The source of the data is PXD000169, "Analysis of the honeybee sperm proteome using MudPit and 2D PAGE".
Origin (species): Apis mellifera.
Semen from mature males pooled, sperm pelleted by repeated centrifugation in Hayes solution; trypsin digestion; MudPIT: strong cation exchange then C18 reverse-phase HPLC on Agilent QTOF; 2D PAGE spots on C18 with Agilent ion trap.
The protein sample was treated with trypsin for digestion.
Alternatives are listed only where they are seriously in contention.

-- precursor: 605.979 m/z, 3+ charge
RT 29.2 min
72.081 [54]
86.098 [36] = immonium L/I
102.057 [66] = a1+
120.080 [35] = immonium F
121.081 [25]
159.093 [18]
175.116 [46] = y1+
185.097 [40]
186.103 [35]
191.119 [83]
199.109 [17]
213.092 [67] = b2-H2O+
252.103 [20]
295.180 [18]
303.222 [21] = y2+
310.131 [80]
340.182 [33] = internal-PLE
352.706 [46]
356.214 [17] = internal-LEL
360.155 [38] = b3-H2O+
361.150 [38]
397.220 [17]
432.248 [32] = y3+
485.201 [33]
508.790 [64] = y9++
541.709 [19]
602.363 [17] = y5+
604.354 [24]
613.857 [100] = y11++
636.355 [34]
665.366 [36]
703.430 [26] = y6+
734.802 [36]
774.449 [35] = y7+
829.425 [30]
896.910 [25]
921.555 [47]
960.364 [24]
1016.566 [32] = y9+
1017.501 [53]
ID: ETFPDPLELATGLEKR
How sure: 90%
Mods: none; Molecular formula: C81H130N20O27; Theoretical neutral mass: 1814.9414 Da; Share of listed intensity explained: 44%; Cleavages seen: 8 of 15; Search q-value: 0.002; Protein match: Cytochrome c oxidase subunit 5B, mitochondrial (552610, A0A7M7R8Y5); Protein positions: 28-43; Organism: Apis mellifera; Neutral mass: 1814.915 Da; Order taken from the database: E1-D5, P6-L7, E8-L9, G12-L13